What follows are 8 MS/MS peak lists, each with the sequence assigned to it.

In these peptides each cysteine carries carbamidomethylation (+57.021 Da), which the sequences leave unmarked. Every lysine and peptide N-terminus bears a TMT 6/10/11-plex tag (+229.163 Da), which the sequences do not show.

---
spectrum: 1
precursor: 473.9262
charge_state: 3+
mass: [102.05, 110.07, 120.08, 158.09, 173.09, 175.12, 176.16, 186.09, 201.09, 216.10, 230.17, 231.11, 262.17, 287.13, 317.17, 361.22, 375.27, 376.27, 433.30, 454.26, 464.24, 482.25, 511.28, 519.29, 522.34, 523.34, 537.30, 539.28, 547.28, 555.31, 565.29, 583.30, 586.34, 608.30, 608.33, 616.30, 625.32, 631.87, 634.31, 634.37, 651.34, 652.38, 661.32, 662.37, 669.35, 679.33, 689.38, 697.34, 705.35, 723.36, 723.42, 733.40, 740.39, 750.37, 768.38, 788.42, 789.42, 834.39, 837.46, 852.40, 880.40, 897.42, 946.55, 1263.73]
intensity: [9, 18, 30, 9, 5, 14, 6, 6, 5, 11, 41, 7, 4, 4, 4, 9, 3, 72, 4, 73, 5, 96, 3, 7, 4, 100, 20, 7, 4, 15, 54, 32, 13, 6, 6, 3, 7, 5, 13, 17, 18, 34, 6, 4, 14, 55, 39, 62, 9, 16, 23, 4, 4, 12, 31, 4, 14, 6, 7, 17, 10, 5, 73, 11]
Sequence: DHTNAEFK (high)
Elemental formula: C57[13C]8H100N14[15N]2O19
Error: +0.6 ppm
Observed mass: 1418.757 Da
Marked peaks: y2 (523.34) | b2 (482.25) | a2 (454.26) | y1 (376.27) | b4 (697.34) | b4-18 (679.33) | b3-18 (565.29) | intact tag (230.17) | y3 (652.38) | b3 (583.30) | b5 (768.38) | F immonium (120.08) | y4 (723.42) | H immonium (110.07) | y3-18 (634.37) | a3 (555.31) | a4 (669.35) | b5-18 (750.37) | TN internal (216.10) | b6-17 (880.40) | NA-28 internal (158.09) | E immonium (102.05) | y5 (837.46) | NA internal (186.09) | b6 (897.42) | b2-18 (464.24) | AE-28 internal (173.09) | AE internal (201.09) | a5 (740.39) | y2^2+ (262.17) | TNA internal (287.13)

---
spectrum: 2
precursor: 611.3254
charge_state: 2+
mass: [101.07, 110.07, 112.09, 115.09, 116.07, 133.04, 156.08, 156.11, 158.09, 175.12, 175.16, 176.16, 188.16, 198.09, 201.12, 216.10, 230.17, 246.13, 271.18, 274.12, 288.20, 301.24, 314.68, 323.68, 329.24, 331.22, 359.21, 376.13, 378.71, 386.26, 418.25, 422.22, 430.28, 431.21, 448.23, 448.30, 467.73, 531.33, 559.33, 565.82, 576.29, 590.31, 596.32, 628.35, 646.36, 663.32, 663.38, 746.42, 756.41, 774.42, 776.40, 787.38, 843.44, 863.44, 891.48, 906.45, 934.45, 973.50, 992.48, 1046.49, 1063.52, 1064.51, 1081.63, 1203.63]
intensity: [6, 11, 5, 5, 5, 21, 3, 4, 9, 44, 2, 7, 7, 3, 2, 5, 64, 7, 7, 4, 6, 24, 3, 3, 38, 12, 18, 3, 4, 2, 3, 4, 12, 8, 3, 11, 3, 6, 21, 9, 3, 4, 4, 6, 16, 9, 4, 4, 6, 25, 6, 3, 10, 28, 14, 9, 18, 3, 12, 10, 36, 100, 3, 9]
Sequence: ESISQCIR (high)
Elemental formula: C47[13C]4H89N14[15N]O17S
Error: -1.9 ppm
Observed mass: 1220.636 Da
Marked peaks: intact tag (230.17) | y1 (175.12) | y7 (863.44) | b5 (774.42) | b3 (559.33) | C(cam) immonium (133.04) | b6 (934.45) | b1 (359.21) | b4 (646.36) | a1 (331.22) | y5 (663.32) | y1-17 (158.09) | a6 (906.45) | y3-17 (431.21) | y2-17 (271.18) | y6 (776.40) | y2 (288.20) | b4-18 (628.35) | Q immonium (101.07) | b5-18 (756.41) | a3 (531.33) | R-17 immonium (112.09) | a5 (746.42) | SQC internal (376.13) | y3 (448.23) | y4 (576.29) | a2 (418.25)

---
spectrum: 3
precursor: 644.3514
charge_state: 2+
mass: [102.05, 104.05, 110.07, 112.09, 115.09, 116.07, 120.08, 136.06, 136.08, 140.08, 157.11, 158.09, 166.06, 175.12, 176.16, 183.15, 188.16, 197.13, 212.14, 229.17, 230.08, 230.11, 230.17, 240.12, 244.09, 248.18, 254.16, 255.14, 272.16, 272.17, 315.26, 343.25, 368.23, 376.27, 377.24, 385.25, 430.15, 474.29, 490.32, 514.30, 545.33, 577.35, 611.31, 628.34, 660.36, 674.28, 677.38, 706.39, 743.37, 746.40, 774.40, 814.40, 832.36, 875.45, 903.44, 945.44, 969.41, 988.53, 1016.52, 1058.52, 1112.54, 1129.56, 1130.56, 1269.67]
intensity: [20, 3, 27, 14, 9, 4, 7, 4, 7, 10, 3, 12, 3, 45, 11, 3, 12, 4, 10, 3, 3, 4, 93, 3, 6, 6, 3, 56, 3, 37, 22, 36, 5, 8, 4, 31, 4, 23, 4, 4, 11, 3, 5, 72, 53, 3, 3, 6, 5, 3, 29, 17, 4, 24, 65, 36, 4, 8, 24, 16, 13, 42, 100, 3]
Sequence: LMADNELPR (high)
Elemental formula: C52[13C]4H95N14[15N]O17S
Error: +2.1 ppm
Observed mass: 1286.688 Da
Marked peaks: intact tag (230.17) | y5 (628.34) | b6 (903.44) | y2-17 (255.14) | b4 (660.36) | y1 (175.12) | y2 (272.17) | b1 (343.25) | y8 (945.44) | y3 (385.25) | b5 (774.40) | b7 (1016.52) | a6 (875.45) | b2 (474.29) | a1 (315.26) | E immonium (102.05) | y7 (814.40) | R-17 immonium (112.09) | y1-17 (158.09) | b3 (545.33) | a7 (988.53) | NE internal (244.09) | y5-17 (611.31) | y6 (743.37) | y3-17 (368.23) | y4 (514.30) | ADNE internal (430.15) | DN internal (230.08) | y1-18 (157.11) | a5 (746.40) | y2-18 (254.16) | M immonium (104.05)

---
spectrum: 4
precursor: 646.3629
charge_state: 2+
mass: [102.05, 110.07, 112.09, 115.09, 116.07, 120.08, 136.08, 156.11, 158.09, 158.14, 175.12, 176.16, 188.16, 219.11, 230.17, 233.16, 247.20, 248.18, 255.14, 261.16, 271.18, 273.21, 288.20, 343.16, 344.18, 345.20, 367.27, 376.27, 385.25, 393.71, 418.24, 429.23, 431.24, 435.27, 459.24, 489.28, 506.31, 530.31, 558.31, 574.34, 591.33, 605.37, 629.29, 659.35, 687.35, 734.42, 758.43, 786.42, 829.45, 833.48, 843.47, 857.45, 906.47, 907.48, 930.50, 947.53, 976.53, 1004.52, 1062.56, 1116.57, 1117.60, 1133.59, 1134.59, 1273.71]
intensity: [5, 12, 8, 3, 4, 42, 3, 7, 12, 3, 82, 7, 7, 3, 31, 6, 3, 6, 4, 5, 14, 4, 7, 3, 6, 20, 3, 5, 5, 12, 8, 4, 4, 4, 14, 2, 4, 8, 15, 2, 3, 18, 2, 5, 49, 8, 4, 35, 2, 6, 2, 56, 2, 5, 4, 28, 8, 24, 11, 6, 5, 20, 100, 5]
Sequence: DNVEVAFLR (high)
Elemental formula: C55[13C]4H95N14[15N]O17
Error: -1.7 ppm
Observed mass: 1290.711 Da
Marked peaks: y1 (175.12) | b6 (857.45) | b4 (687.35) | F immonium (120.08) | b5 (786.42) | intact tag (230.17) | y8 (947.53) | b7 (1004.52) | b1 (345.20) | y5 (605.37) | b3 (558.31) | y2-17 (271.18) | b2 (459.24) | y1-17 (158.09) | y6 (734.42) | R-17 immonium (112.09) | a3 (530.31) | y3-17 (418.24) | a7 (976.53) | y2 (288.20) | FL-28 internal (233.16) | y7 (833.48) | E immonium (102.05) | a4 (659.35) | b8 (1117.60) | FL internal (261.16) | y4 (506.31) | y8-17 (930.50) | a5 (758.43) | y3 (435.27) | a2 (431.24) | NVE internal (343.16) | AF internal (219.11) | y4-17 (489.28) | a6 (829.45)

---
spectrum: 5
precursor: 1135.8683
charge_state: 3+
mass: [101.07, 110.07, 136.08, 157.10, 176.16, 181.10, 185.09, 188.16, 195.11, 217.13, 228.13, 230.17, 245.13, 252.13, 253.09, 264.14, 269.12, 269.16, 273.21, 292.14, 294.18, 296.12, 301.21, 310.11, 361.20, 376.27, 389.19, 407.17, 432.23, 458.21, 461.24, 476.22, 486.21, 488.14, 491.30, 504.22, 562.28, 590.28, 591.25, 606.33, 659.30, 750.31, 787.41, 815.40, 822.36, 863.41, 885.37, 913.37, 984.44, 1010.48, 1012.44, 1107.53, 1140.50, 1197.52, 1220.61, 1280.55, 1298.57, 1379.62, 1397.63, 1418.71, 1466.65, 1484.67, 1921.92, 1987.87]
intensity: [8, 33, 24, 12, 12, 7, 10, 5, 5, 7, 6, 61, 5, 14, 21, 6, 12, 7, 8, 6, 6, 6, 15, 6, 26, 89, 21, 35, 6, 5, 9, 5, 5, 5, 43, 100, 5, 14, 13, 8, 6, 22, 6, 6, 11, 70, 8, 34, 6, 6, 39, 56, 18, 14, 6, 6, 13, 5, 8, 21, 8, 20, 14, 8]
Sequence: ACECYVQGTVSPPGHDPTLPFPCDDK (high)
Elemental formula: C142[13C]8H227N35[15N]2O47S3
Error: -1.5 ppm
Observed mass: 3404.583 Da
Marked peaks: PPGHD internal (504.22) | y1 (376.27) | y5 (863.41) | intact tag (230.17) | y7 (1107.53) | y2 (491.30) | b6 (1012.44) | PGHD internal (407.17) | b5 (913.37) | H immonium (110.07) | Y immonium (136.08) | b4 (750.31) | y10 (1418.71) | HD internal (253.09) | PPGH internal (389.19) | b11 (1484.67) | b7 (1140.50) | b1 (301.21) | b8 (1197.52) | y15 (1921.92) | PPG internal (252.13) | b3 (590.28) | b9 (1298.57) | SP-28 internal (157.10) | SP internal (185.09) | b2 (461.24) | b10 (1397.63) | a1 (273.21) | a5 (885.37) | b16 (1987.87) | y3 (606.33) | b11-18 (1466.65) | Q immonium (101.07) | PF-28 internal (217.13) | y8 (1220.61) | b9-18 (1280.55) | VQ internal (228.13) | y6 (1010.48) | PGH internal (292.14) | a6 (984.44) | GHD internal (310.11) | PP internal (195.11) | PCDD internal (488.14) | b10-18 (1379.62) | PF internal (245.13) | a3 (562.28)

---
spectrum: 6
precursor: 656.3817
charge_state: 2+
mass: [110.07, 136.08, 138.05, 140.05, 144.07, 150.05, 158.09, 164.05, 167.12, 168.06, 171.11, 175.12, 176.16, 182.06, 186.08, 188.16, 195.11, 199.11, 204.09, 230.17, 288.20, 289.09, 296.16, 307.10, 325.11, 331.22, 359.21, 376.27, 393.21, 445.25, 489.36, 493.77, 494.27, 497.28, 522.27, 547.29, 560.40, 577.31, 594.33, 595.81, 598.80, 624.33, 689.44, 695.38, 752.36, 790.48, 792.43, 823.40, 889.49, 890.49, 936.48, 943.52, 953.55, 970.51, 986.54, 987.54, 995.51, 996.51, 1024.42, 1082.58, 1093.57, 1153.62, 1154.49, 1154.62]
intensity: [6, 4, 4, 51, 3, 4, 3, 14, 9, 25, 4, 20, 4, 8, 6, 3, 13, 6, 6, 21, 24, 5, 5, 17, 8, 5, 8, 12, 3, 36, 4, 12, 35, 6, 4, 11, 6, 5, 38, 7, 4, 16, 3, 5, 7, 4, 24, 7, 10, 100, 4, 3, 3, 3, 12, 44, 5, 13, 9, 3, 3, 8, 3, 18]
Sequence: EYTEALK (fairly high)
Elemental formula: C54[13C]8H100N10[15N]2O18
Error: +0.1 ppm
Observed mass: 1310.749 Da
Marked peaks: a2 (494.27) | intact tag (230.17) | y1 (376.27) | b1 (359.21) | b5 (823.40) | b4 (752.36) | y3 (560.40) | a1 (331.22) | y2 (489.36) | Y immonium (136.08) | y5 (790.48) | b2 (522.27) | b6 (936.48) | y6 (953.55) | y4 (689.44)

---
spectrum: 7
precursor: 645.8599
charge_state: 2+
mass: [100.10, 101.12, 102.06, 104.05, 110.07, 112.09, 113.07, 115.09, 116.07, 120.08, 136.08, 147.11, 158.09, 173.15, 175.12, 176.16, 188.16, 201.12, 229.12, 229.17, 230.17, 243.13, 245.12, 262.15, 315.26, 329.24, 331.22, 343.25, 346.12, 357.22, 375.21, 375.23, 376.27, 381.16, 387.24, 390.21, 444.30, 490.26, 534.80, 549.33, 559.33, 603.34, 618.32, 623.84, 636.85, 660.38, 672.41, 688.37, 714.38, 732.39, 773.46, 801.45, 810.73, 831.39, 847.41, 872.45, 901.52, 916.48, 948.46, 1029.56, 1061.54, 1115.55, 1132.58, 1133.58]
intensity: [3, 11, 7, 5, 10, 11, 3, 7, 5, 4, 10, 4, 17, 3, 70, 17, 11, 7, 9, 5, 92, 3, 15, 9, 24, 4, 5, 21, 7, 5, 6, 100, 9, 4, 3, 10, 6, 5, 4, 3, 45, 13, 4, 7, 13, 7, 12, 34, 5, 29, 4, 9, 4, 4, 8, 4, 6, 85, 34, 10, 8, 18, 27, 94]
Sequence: ITDEIDLSR (high)
Elemental formula: C52[13C]4H96N13[15N]O20
Error: +1.8 ppm
Observed mass: 1289.705 Da
Marked peaks: y3 (375.23) | intact tag (230.17) | b6 (916.48) | y1 (175.12) | b3 (559.33) | b4 (688.37) | y8 (948.46) | y6 (732.39) | a1 (315.26) | b1 (343.25) | y1-17 (158.09) | y2-17 (245.12) | y5 (603.34) | parent-18^2+ (636.85) | R-17 immonium (112.09) | b7 (1029.56) | ID internal (229.12) | y2 (262.15) | b5 (801.45) | y7 (847.41) | LS internal (201.12) | a4 (660.38) | E immonium (102.06) | TDE internal (346.12) | b2 (444.30) | y6-18 (714.38) | y3-18 (357.22) | y4 (490.26) | a5 (773.46) | EI internal (243.13)

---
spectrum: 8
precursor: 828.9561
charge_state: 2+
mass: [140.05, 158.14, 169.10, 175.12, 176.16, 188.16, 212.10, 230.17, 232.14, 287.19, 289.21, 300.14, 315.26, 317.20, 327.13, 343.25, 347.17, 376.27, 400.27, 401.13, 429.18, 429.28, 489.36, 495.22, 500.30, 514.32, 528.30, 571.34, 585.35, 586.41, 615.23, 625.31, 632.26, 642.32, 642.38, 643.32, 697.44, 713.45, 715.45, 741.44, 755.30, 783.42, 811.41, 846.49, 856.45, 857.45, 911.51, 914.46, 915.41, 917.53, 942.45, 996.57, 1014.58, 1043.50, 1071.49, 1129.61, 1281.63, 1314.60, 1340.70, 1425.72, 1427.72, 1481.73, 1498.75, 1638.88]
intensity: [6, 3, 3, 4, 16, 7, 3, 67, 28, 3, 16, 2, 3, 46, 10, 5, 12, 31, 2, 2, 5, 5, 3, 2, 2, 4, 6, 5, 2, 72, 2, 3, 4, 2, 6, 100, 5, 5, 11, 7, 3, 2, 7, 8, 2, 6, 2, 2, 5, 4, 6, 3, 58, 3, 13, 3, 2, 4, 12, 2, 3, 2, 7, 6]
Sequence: SPNDPAMEPLK (high)
Elemental formula: C67[13C]8H123N15[15N]2O22S
Error: +1.1 ppm
Observed mass: 1655.898 Da
Marked peaks: b4 (643.32) | y3 (586.41) | intact tag (230.17) | y7 (1014.58) | b1 (317.20) | y1 (376.27) | a1 (289.21) | b8 (1071.49) | y10 (1340.70) | y4 (715.45) | PND internal (327.13) | y5 (846.49) | b6 (811.41) | b7 (942.45) | b3 (528.30) | PAME internal (429.18) | y4-18 (697.44) | y6 (917.53) | PA internal (169.10) | y7-18 (996.57) | y2 (489.36) | PN internal (212.10) | b4-18 (625.31) | y8 (1129.61) | a8 (1043.50) | PNDPA internal (495.22) | a7 (914.46) | a6 (783.42) | a3 (500.30) | PAM internal (300.14) | b10 (1281.63)

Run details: Organism(s): Nematostella vectensis. Proteins were cut into peptides with trypsin. Spectrometer: Q Exactive.